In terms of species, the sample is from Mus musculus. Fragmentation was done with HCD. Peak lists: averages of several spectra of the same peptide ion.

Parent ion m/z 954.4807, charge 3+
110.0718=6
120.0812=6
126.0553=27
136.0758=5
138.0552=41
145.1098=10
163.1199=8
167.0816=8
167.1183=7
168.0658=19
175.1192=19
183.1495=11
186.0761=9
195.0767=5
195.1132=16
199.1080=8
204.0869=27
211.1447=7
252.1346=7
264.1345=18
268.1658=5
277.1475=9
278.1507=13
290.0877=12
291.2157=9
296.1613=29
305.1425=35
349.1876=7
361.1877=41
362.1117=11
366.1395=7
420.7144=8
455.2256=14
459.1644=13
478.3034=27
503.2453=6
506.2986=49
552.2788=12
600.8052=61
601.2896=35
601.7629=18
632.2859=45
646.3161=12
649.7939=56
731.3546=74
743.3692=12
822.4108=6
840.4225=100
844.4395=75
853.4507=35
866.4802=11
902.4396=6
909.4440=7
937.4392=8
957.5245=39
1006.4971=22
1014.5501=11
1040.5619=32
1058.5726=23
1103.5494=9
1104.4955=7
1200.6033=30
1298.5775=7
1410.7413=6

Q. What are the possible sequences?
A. (itraq4)-C(cam)PTEVLLTPPTPLPPPS(ph)PPPASTDR (confidence 99%)

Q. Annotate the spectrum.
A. intact tag 145.1098, internal PP-CO 167.1183, y1 175.1192, internal PL-CO 183.1495, internal PP 195.1132, internal PT 199.1080, internal PL 211.1447, a1 277.1475, internal TPP-H2O 278.1507, internal TPP 296.1613, b1 305.1425, internal PPS(ph) 362.1117, y8²⁺ 420.7144, y9-H3PO4²⁺ 455.2256, internal PPPS(ph) 459.1644, b3 503.2453, internal PPTPL 506.2986, y11-H3PO4²⁺ 552.2788, y12-H3PO4²⁺ 600.8052, b4 632.2859, y6 646.3161, y12²⁺ 649.7939, b5 731.3546, y7 743.3692, y8-H2O 822.4108, y8 840.4225, b6 844.4395, y17-H3PO4²⁺ 853.4507, y17²⁺ 902.4396, y9-H3PO4 909.4440, b7 957.5245, y10-H3PO4 1006.4971, b8-H2O 1040.5619, b8 1058.5726, y11-H3PO4 1103.5494, y10 1104.4955, y12-H3PO4 1200.6033, y12 1298.5775, y14-H3PO4 1410.7413

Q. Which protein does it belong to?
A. SH3 and cysteine-rich domain-containing protein 2 (Stac2, Q8R1B0), residues 62 to 86.

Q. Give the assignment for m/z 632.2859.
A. You are looking at b4 at m/z 632.2859, which corresponds to the first 4 residues (CPTE), charge 1+.